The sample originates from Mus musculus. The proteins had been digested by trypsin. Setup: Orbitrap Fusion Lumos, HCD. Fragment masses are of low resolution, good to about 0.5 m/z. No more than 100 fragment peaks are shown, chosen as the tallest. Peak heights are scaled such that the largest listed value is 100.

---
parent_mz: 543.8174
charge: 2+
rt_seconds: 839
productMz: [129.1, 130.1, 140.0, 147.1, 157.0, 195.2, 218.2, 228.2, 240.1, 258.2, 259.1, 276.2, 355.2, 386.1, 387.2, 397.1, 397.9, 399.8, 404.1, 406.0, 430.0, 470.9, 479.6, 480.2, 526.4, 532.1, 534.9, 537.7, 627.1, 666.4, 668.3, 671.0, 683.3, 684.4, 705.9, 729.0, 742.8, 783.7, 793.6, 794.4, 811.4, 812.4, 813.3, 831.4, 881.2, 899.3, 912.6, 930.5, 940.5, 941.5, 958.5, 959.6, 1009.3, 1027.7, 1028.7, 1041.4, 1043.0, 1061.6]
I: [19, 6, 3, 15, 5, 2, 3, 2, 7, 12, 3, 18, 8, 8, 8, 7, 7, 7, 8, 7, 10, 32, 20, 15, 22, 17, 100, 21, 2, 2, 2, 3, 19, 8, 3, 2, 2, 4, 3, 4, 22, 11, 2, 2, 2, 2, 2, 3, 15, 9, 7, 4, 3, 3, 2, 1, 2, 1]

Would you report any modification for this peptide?
Modifications to report: none.

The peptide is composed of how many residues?
9 amino acid residues.

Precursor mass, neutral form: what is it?
With 1.00728 as the proton mass, (m/z − 1.00728) × 2 = 1085.620 Da.

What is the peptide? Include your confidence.
RVVAEKQEK 0.99

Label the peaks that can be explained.
147.1: y1 +K
276.2: y2 +E
404.1: y3 +Q
831.4: y7
930.5: y8 +V
355.2: b3 +RVV
683.3: b6 +AEK
811.4: b7 +Q
940.5: b8 +E
470.9: b8^2
386.1: y3-H2O
666.4: b6-NH3
793.6: b7-H2O
794.4: b7-NH3
228.2: a2
129.1: a1 or y1-H2O
534.9: precursor-H2O^2
684.4: b6 13C
812.4: b7 13C
941.5: b8 13C

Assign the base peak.
At m/z 534.9: precursor-H2O^2, corresponding to the whole peptide after loss of water.

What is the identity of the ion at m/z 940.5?
m/z 940.5 is labelled b8, which refers to the first 8 residues (RVVAEKQE), charge 1+.

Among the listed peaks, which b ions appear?
b3, b6, b7 and b8.